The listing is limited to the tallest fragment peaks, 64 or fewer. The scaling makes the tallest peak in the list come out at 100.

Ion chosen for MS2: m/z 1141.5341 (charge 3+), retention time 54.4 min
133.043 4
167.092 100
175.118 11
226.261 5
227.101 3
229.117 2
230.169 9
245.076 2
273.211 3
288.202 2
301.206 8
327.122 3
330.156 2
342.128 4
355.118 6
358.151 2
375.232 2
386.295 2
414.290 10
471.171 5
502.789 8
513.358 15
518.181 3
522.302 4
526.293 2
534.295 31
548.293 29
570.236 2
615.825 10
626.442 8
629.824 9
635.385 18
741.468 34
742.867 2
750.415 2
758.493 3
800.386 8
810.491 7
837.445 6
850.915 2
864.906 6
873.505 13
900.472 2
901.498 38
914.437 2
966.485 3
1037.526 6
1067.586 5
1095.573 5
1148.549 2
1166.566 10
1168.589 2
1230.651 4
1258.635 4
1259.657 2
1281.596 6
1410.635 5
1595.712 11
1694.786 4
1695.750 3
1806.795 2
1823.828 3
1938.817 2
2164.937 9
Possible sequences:
- (tmt)-ALVLDC(cam)H(cam)YPEDEVGQEDEAESDIFSIR - fairly confident
Monoisotopic mass: 3421.5823 Da | Precursor mass error: -0.5 ppm | Share of listed intensity explained: 67% | Backbone bonds with an ion: 24 of 26 | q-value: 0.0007 | Species: Homo sapiens | Measured neutral mass: 3421.580 Da | Order not fixed by the main ion series: P9-E10, G14-Q15
Ion assignments:
m/z 133.04: imm. C(cam)
m/z 175.12: y1
m/z 227.10: internal-PE
m/z 229.12: internal-LD
m/z 230.17: cleaved tag
m/z 245.08: internal-ED
m/z 273.21: a1
m/z 288.20: y2
m/z 301.21: b1
m/z 327.12: internal-C(cam)H(cam)-CO
m/z 330.16: internal-H(cam)Y-CO
m/z 342.13: internal-PED
m/z 355.12: internal-C(cam)H(cam)
m/z 358.15: internal-H(cam)Y
m/z 375.23: y3
m/z 386.30: a2
m/z 414.29: b2
m/z 471.17: internal-PEDE
m/z 513.36: b3
m/z 518.18: internal-C(cam)H(cam)Y
m/z 522.30: y4
m/z 548.29: b7++
m/z 570.24: internal-PEDEV
m/z 626.44: b4
m/z 629.82: b8++
m/z 635.39: y5
m/z 741.47: b5
m/z 742.87: b10++
m/z 750.42: y6
m/z 800.39: b11++
m/z 837.45: y7
m/z 864.91: b12++
m/z 873.51: a6
m/z 901.50: b6
m/z 914.44: b13++
m/z 966.49: y8
m/z 1037.53: y9
m/z 1067.59: a7
m/z 1095.57: b7
m/z 1148.55: y10-H2O
m/z 1166.57: y10
m/z 1230.65: a8
m/z 1258.64: b8
m/z 1281.60: y11
m/z 1410.64: y12
m/z 1595.71: y14
m/z 1694.79: y15
m/z 1806.80: y16-NH3
m/z 1823.83: y16
m/z 2164.94: y19

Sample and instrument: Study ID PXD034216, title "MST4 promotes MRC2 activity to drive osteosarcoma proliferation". Source organism: Homo sapiens. Recorded for this sample: strain: SaOS-2; material: osteosarcoma cells; tmt mix: MST4 overexpression and empty vector control, three replicates each. For digestion, trypsin was used. The instrument in this experiment was Orbitrap Fusion; ions were fragmented by HCD.